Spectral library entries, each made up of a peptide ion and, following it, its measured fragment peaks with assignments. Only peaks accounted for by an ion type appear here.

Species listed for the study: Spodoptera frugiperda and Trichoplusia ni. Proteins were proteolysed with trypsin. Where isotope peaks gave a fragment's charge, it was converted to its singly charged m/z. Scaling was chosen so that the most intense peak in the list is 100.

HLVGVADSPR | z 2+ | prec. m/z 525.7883
```text
175.119 4 y1,
223.155 33 a2,
251.151 41 b2,
332.206 13 b3-H2O,
350.215 4 b3,
359.204 13 y3,
516.782 5 precursor-H2O++,
701.358 37 y7,
800.428 100 y8,
913.514 29 y9
```
Certainty: 0.98